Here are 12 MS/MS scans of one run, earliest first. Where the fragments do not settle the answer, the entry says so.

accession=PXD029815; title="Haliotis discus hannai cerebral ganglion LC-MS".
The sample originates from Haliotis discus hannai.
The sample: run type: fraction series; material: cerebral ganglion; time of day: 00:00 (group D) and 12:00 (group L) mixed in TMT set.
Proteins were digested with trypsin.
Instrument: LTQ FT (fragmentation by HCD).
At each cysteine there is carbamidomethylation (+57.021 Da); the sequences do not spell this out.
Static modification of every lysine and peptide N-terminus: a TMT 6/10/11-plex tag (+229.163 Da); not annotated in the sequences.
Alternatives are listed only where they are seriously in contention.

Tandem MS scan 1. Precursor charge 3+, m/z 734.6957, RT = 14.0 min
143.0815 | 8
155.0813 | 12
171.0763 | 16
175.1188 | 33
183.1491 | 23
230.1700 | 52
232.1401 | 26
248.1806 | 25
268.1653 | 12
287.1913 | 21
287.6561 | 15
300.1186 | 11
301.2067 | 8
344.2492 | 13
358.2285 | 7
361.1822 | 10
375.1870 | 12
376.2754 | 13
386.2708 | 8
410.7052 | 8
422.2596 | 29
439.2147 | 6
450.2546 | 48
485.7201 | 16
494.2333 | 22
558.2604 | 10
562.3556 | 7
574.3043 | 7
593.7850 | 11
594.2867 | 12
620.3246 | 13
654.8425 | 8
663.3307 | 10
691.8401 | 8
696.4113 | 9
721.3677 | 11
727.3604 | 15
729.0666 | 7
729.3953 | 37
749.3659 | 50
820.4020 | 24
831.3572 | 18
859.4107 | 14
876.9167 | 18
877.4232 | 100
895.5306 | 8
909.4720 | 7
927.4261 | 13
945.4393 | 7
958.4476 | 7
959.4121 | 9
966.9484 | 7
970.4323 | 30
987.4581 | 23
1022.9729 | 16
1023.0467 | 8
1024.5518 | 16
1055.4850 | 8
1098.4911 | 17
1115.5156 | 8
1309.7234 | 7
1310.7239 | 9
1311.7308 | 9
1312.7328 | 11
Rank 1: GYP[Oxidation]GEAGPIGAP[Oxidation]GNEGREGR (0.75)
Labelled peaks: b7 877.4232, tag ion 230.1700, b5 749.3659, b2 450.2546, y1 175.1188, y9-NH3 970.4323, a2 422.2596, y2 232.1401, b6 820.4020, y9 987.4581, y9(2+) 494.2333, b1 287.1913, y18(2+) 876.9167, y11-NH3 1098.4911, internal P[Oxidation]G 171.0763, y9-NH3(2+) 485.7201, y15(2+) 727.3604, y5(2+) 287.6561, b7-H2O 859.4107, b4 620.3246, internal GP 155.0813, internal GPI 268.1653, internal P[Oxidation]GE 300.1186, a5 721.3677, y3 361.1822, y11(2+) 558.2604, y13(2+) 663.3307, y11 1115.5156, y14(2+) 691.8401, internal P[Oxidation]G-CO 143.0815, y5 574.3043, y19(2+) 958.4476

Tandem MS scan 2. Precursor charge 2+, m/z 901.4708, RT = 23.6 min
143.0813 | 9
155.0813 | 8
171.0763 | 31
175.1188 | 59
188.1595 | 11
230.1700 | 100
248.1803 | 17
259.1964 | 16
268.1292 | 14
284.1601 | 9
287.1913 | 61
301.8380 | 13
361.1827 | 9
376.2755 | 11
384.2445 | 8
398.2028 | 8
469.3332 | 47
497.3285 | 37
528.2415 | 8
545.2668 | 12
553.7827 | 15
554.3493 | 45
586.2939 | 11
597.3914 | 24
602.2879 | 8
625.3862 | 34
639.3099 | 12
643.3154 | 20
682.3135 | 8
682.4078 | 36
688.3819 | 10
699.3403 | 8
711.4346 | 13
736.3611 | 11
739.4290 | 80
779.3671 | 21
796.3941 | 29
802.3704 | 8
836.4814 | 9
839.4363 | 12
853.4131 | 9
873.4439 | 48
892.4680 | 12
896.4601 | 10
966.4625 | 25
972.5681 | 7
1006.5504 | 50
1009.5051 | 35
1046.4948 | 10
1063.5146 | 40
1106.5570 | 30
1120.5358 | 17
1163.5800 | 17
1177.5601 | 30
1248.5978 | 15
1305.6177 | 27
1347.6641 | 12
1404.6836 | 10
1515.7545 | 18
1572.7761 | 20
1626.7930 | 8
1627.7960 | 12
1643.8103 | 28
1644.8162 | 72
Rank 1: GPLGAGGPP[Oxidation]GPPGPSGER (0.90)
Bonds covered: 15 of 17
Source protein: Type I collagen (A0A3G1ZIU1)
Residues: 406-423
Labelled peaks: tag ion 230.1700, b7 739.4290, b1 287.1913, y1 175.1188, b10 1006.5504, a3 469.3332, b4 554.3493, y11 1063.5146, b3 497.3285, b6 682.4078, b5 625.3862, internal P[Oxidation]G 171.0763, y13 1177.5601, y8 796.3941, y15 1305.6177, y10 966.4625, a5 597.3914, y8-NH3 779.3671, y17 1515.7545, y12 1120.5358, a1 259.1964, y14 1248.5978, internal GPP[Oxidation] 268.1292, a7 711.4346, y5 545.2668, parent-H2O(2+) 892.4680, y11-NH3 1046.4948, y3 361.1827, b8 836.4814, y9 853.4131, internal P[Oxidation]G-CO 143.0813, y6 602.2879, y5-NH3 528.2415, b2 384.2445, y7-NH3 682.3135, y7 699.3403, internal GP 155.0813

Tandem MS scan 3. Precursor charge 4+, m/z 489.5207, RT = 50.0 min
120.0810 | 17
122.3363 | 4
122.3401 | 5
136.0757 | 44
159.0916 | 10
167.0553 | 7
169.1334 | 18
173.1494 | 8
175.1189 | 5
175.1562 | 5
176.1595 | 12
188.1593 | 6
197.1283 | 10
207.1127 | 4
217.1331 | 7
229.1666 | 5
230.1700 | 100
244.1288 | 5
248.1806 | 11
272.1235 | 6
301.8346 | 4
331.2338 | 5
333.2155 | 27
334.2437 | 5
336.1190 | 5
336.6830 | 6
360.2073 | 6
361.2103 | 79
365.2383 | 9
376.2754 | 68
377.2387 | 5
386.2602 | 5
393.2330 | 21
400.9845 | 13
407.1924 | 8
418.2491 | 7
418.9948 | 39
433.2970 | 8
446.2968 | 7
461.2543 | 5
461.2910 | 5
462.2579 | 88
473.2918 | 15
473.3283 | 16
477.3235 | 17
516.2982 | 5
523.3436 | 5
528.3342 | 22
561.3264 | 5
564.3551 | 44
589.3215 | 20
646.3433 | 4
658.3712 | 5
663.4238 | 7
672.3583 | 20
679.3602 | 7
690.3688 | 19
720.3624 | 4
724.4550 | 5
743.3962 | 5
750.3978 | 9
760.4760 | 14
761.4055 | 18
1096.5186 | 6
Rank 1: MEVTAYN[Deamidated]GVPVSTK (0.90)
Bonds covered: 11 of 13
Source protein: Hemocyanin type 1 (A0A7R6RYX0)
Residues: 3296-3309
Labelled peaks: tag ion 230.1700, a2 462.2579, b1 361.2103, y1 376.2754, y3 564.3551, imm Y 136.0757, a1 333.2155, b3 589.3215, b4-H2O 672.3583, b4 690.3688, internal VP-CO 169.1334, b5 761.4055, y2 477.3235, y5 760.4760, internal VP 197.1283, y4 663.4238, b8 1096.5186, internal N[Deamidated]GV 272.1235, a3 561.3264, y8(2+) 516.2982, internal YN[Deamidated]G 336.1190, b5-H2O 743.3962

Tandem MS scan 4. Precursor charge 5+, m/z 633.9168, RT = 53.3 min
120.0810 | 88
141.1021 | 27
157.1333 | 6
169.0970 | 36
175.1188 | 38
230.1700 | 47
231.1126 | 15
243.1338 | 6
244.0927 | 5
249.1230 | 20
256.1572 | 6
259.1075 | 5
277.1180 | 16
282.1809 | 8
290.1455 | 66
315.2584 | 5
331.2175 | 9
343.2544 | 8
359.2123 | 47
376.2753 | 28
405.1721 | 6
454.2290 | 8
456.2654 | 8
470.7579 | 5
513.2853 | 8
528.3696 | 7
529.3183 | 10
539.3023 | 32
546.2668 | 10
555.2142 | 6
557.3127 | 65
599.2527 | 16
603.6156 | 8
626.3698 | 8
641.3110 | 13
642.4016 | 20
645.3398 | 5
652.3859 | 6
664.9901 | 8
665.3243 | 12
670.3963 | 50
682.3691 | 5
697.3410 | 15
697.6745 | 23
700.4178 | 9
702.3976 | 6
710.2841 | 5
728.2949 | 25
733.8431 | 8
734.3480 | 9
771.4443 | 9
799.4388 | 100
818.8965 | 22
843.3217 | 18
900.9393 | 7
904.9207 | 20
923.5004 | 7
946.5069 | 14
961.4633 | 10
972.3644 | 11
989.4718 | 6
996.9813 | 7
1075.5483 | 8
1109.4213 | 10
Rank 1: EPTIEFEPALGDGLKHEDEGHDDR with an M+1 precursor (0.99)
Bonds covered: 20 of 23
Source protein: Hemocyanin type 1 (A0A7R6RYX0)
Residues: 2902-2925
Labelled peaks: b5 799.4388, imm F 120.0810, y2 290.1455, b3 557.3127, b4 670.3963, b1 359.2123, tag ion 230.1700, y1 175.1188, internal PA 169.0970, b3-H2O 539.3023, internal PA-CO 141.1021, y6 728.2949, y17(3+) iso1 697.6745, y12(2+) 818.8965, internal EF-CO 249.1230, y14(2+) 904.9207, a4 642.4016, y7 843.3217, internal EF 277.1180, y5 599.2527, y17(3+) 697.3410, b6 946.5069, y15(3+) 641.3110, y16(3+) iso1 665.3243, y8 972.3644, y9 1109.4213, y15(2+) 961.4633, y12(3+) 546.2668, a3 529.3183, a1 331.2175, a5 771.4443, y10(2+) iso1 734.3480, y16(3+) 664.9901, y10(2+) 733.8431, y14(3+) 603.6156, internal PALGD 454.2290, b2 456.2654, internal PAL 282.1809, b7 1075.5483, y16(2+) 996.9813, internal GLK 528.3696, y9(2+) 555.2142, internal IE 243.1338, b4-H2O 652.3859, y3 405.1721, internal EF-H2O 259.1075, y6-H2O 710.2841

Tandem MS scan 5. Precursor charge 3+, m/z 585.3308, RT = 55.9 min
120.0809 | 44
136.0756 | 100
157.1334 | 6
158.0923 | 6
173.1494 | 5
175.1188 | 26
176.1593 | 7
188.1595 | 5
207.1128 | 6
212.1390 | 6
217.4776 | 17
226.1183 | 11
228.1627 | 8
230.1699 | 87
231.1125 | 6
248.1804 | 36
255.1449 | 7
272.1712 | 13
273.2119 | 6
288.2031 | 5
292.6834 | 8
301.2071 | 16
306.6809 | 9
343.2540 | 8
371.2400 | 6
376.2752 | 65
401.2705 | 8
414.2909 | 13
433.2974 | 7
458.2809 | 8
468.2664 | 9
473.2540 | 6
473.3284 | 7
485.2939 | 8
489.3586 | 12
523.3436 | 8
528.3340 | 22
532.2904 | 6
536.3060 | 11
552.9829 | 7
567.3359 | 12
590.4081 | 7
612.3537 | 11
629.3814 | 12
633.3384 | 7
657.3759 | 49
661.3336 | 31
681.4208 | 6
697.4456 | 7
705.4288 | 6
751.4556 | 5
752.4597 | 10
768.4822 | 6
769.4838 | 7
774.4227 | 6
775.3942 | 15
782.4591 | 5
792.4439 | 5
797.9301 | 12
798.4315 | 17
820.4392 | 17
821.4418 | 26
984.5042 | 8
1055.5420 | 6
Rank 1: ALNEYYAIVGRPR with an M+3 precursor (0.90)
Bonds covered: 11 of 12
Source protein: Neuropeptide F (A0A2R4LUY9)
Residues: 47-59
Labelled peaks: imm Y 136.0756, tag ion 230.1699, b4 657.3759, b5 iso1 821.4418, y1 175.1188, b3 528.3340, b5 820.4392, b1 301.2071, y2 272.1712, b2 414.2909, a4 629.3814, y5-NH3 567.3359, y7-NH3 iso1 752.4597, y4-NH3 468.2664, y5(2+) 292.6834, y4 485.2939, y7 iso1 769.4838, y2-NH3 255.1449, y6 697.4456, a1 273.2119, y1-NH3 158.0923, y7 768.4822, a5 792.4439, y7-NH3 751.4556

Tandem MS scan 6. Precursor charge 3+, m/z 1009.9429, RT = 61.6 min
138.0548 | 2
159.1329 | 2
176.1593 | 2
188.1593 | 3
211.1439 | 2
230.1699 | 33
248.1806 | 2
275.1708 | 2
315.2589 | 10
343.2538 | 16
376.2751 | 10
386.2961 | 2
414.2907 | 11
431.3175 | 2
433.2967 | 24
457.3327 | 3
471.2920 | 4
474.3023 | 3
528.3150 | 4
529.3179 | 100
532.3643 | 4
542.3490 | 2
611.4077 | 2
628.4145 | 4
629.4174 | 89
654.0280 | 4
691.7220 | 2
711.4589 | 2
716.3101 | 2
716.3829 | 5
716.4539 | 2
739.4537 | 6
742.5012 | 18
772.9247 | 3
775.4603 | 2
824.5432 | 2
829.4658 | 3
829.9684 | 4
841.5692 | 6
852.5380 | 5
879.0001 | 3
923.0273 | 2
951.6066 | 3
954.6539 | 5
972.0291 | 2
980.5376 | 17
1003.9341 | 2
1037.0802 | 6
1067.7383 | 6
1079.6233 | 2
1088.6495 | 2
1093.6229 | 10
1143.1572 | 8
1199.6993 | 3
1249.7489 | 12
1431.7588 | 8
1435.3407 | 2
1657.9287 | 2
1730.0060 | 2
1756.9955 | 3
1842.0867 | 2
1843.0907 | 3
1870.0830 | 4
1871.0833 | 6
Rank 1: LADPLIVHRPAHASHDILVIPVGK with an M+1 precursor (0.99)
Bonds covered: 16 of 23
Source protein: Hemocyanin type 1 (A0A7R6RYX0)
Residues: 3310-3333
Labelled peaks: b3 529.3179, y4 629.4174, tag ion 230.1699, y2 433.2967, y5 742.5012, b16(2+) 980.5376, b1 343.2538, y21(2+) 1249.7489, b2 414.2907, y1 376.2751, b18(2+) 1093.6229, a1 315.2589, b19(2+) 1143.1572, y6 841.5692, b17(2+) 1037.0802, y8 1067.7383, b5 739.4537, b6 852.5380, y7 954.6539, y3 532.3643, b20(2+) 1199.6993, b7 951.6066, internal PLIVHR 716.4539, a2 386.2961, parent-NH3(3+) 1003.9341, b15(2+) 923.0273, b16-NH3(2+) 972.0291, y18-NH3(2+) 1079.6233, a5 711.4589, y6-NH3 824.5432, internal PL 211.1439, b12(2+) 775.4603, y4-H2O 611.4077

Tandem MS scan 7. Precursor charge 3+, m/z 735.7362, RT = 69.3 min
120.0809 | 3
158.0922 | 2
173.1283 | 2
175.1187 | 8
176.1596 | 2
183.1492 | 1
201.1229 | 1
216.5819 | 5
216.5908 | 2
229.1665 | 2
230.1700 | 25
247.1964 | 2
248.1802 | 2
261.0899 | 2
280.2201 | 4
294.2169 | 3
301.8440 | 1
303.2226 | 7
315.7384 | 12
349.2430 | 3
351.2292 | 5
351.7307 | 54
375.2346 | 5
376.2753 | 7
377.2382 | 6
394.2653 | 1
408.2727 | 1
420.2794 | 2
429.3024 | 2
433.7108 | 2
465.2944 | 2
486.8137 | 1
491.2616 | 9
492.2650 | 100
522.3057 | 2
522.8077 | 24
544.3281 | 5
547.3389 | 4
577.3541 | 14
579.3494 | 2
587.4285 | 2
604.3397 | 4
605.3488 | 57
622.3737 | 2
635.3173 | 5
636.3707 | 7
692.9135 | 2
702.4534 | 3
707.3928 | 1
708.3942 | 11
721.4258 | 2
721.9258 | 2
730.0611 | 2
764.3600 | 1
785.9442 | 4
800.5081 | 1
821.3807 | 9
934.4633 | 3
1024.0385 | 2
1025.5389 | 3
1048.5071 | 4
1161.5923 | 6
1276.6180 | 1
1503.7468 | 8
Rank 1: KN[Deamidated]LNDLNLGEMESLR (0.99)
Bonds covered: 12 of 14
Source protein: Hemocyanin type 1 (A0A7R6RYX0)
Residues: 1277-1291
Labelled peaks: b2(2+) 351.7307, tag ion 230.1700, b5(2+) 522.8077, y7 821.3807, y1 175.1187, y13 1503.7468, b7(2+) 636.3707, y10 1161.5923, y3 375.2346, y5 635.3173, y9 1048.5071, b10(2+) 785.9442, y8 934.4633, b2 702.4534, b1(2+) 294.2169, b6(2+) 579.3494, parent-NH3(3+) 730.0611, b1 587.4285, b8(2+) 692.9135, b9(2+) iso1 721.9258, y1-NH3 158.0922, b9(2+) 721.4258, b4(2+) 465.2944, y11 1276.6180, y6 764.3600, b3(2+) 408.2727

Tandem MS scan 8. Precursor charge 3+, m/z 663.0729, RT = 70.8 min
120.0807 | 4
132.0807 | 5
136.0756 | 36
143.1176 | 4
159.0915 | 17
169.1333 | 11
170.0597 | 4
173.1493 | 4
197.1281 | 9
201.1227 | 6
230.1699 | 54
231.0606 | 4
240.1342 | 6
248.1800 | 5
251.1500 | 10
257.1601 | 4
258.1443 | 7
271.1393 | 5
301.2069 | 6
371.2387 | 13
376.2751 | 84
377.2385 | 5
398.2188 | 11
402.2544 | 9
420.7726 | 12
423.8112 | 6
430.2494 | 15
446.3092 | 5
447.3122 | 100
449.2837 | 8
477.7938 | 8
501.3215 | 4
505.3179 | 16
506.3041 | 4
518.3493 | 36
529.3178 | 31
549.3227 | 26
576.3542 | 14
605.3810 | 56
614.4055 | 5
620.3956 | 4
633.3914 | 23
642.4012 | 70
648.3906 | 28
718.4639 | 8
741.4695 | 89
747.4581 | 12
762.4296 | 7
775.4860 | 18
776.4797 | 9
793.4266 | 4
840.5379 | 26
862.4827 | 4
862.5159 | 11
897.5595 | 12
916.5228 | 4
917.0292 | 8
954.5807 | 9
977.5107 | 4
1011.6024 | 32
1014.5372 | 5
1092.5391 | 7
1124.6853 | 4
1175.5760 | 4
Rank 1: AEVIVVGGGLSGLSAAK with an M+1 precursor (0.99)
Bonds covered: 16 of 16
Source protein: Amine oxidase (A0A977R1B8)
Residues: 31-47
Labelled peaks: y2 447.3122, b5 741.4695, y1 376.2751, b4 642.4012, y4 605.3810, tag ion 230.1699, y3 518.3493, b9 1011.6024, b3 529.3178, b6 840.5379, y6 775.4860, b2 430.2494, b7 897.5595, y7 862.5159, a2 402.2544, b8 954.5807, y5 718.4639, internal GLS 258.1443, internal LS 201.1227, internal GLS-H2O 240.1342, b1 301.2069, a4 614.4055, internal VGGG 271.1393, a3 501.3215, b10 1124.6853

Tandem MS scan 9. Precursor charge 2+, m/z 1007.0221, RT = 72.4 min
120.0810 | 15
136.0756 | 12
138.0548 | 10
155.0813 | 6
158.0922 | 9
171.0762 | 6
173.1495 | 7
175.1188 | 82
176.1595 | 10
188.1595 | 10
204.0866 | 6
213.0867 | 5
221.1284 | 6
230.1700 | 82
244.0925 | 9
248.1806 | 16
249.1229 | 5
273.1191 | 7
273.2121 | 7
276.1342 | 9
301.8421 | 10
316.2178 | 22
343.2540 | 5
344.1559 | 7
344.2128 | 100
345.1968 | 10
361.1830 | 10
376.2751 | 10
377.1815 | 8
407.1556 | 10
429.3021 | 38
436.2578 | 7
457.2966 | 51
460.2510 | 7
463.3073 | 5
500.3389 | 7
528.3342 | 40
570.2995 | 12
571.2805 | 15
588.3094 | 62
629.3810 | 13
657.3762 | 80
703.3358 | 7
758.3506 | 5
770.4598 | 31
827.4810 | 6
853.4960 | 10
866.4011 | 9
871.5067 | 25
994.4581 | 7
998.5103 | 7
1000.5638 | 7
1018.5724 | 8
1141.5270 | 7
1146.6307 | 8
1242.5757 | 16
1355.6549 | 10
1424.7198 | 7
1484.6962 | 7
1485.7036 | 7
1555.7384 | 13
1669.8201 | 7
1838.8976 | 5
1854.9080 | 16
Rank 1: NLAEITFQYDQVADR with an M+1 precursor (0.99)
Bonds covered: 13 of 14
Source protein: Paramyosin (A0A286QYA2)
Residues: 57-71
Labelled peaks: b1 344.2128, tag ion 230.1700, y1 175.1188, b4 657.3762, y5 588.3094, b2 457.2966, b3 528.3342, a2 429.3021, b5 770.4598, b6 871.5067, a1 316.2178, y10 1242.5757, imm F 120.0810, y5-NH3 571.2805, a4 629.3810, y13 1555.7384, y5-H2O 570.2995, imm Y 136.0756, internal QYD 407.1556, y11 1355.6549, b6-H2O 853.4960, y3 361.1830, internal FQ 276.1342, internal DQ 244.0925, y1-NH3 158.0922, y7 866.4011, internal TFQ 377.1815, b7 1018.5724, b8 1146.6307, y4 460.2510, y2-NH3 273.1191, b10 1424.7198, y12 iso1 1485.7036, y12 1484.6962, a3 500.3389, y6 703.3358, y9 1141.5270, y3-NH3 344.1559, b7-H2O 1000.5638, y8 994.4581, internal TF-CO 221.1284, internal TF 249.1229

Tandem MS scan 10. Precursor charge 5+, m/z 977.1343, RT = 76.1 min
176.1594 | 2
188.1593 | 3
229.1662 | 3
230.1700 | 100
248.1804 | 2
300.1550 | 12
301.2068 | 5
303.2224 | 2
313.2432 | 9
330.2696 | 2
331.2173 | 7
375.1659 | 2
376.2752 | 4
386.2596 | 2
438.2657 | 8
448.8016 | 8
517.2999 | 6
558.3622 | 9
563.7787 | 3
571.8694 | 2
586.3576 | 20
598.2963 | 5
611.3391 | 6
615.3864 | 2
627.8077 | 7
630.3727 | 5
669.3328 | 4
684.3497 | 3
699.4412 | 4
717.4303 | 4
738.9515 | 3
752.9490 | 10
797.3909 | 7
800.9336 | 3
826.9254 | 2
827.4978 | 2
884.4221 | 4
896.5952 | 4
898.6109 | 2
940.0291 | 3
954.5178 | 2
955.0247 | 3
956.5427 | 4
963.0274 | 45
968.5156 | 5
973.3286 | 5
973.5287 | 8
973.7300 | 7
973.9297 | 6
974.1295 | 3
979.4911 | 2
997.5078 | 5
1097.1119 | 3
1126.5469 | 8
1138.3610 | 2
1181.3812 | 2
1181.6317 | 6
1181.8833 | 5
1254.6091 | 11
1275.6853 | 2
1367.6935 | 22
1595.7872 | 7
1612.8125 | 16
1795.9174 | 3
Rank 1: TPLKPFSFGAPYNLNSHTQEFSKPEDTFDYKK with an M+2 precursor (0.90)
Bonds covered: 13 of 31
Source protein: Hemocyanin type 1 (A0A7R6RYX0)
Residues: 1930-1961
Labelled peaks: tag ion 230.1700, b10(2+) 752.9490, y3(2+) 448.8016, parent-NH3(5+) iso1 973.5287, b1 331.2173, parent-NH3(5+) iso2 973.7300, parent-NH3(5+) iso3 973.9297, parent-NH3(5+) 973.3286, y6(2+) 630.3727, b9(2+) 717.4303, y1 376.2752, y3 896.5952, b16(2+) 1097.1119, b13(2+) 940.0291, y9(2+) 800.9336, a1 303.2224, b4 898.6109, b7(2+) 615.3864, b6(2+) 571.8694, y15(2+) 1275.6853

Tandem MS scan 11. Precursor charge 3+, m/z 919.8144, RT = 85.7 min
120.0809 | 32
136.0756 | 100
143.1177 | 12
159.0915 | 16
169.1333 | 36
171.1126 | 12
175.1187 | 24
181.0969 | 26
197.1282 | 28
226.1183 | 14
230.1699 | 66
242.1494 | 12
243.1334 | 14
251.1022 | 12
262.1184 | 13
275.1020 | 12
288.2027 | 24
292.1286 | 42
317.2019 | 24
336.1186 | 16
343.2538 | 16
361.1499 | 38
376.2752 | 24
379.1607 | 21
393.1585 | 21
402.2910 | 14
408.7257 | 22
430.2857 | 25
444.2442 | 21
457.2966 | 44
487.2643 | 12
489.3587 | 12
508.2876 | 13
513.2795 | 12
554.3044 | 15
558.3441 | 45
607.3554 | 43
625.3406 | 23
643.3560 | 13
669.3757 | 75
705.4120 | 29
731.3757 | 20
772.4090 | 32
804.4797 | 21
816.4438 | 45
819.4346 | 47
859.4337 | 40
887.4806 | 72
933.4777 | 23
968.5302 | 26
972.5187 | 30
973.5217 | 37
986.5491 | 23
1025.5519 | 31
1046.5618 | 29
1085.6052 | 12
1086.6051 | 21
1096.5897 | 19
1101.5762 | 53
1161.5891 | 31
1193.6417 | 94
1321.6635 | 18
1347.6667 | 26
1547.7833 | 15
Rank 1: LNPDFAVDYGLEPAGPVFAHEIR with an M+1 precursor (0.99)
Bonds covered: 17 of 22
Source protein: Methanethiol oxidase (D2JPI4)
Residues: 463-485
Labelled peaks: imm Y 136.0756, y11 1193.6417, b4 669.3757, b6 887.4806, tag ion 230.1699, b8 1101.5762, b5 816.4438, b2 457.2966, internal PV-CO 169.1333, y6 772.4090, imm F 120.0809, y9 1025.5519, b20-H2O(2+) 1161.5891, internal PV 197.1282, y8 968.5302, y2 288.2027, y1 175.1187, y5 625.3406, b7 986.5491, y10 1096.5897, b10 1321.6635, internal DYG 336.1186, b1 343.2538, y4 554.3044, internal LE 243.1334, internal PAG 226.1183, internal AV-CO 143.1177, internal AV 171.1126, y9(2+) 513.2795

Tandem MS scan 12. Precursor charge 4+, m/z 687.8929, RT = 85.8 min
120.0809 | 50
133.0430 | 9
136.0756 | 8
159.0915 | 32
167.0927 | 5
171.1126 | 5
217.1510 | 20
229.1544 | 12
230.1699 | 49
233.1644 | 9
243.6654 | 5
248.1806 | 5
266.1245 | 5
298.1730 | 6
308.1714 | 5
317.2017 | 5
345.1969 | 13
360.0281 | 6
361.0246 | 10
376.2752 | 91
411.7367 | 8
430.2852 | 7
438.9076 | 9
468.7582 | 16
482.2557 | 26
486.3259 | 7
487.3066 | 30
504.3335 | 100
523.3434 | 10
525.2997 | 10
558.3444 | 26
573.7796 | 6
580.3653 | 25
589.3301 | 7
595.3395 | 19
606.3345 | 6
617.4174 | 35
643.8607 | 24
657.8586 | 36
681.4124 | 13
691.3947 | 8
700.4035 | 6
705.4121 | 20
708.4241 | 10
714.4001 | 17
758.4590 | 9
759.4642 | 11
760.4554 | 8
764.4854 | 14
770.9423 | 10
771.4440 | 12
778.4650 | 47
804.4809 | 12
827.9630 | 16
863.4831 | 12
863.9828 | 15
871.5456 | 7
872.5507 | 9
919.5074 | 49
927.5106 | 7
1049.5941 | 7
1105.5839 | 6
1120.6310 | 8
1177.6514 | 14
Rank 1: DHLINNLAGHIINAQEFIQK with an M+2 precursor (0.99)
Bonds covered: 19 of 19
Source protein: Catalase (cat, A0A8K1T1K0)
Residues: 454-473
Labelled peaks: y2 504.3335, y1 376.2752, imm F 120.0809, tag ion 230.1699, b10(2+) 657.8586, y3 617.4174, y2-NH3 487.3066, b2 482.2557, b3 595.3395, b11(2+) 714.4001, b6(2+) 468.7582, b13(2+) 827.9630, b14(2+) iso1 863.9828, b9 1177.6514, y4 764.4854, b1 345.1969, b14(2+) 863.4831, b12(2+) iso1 771.4440, b4 708.4241, b7(2+) 525.2997, b12(2+) 770.9423, b10(3+) 438.9076, b5(2+) 411.7367, b8 1120.6310, y2-H2O 486.3259, b9(2+) 589.3301, b7 1049.5941, b15(2+) 927.5106, b3(2+) 298.1730, internal GHI 308.1714, a1 317.2017, internal AGH 266.1245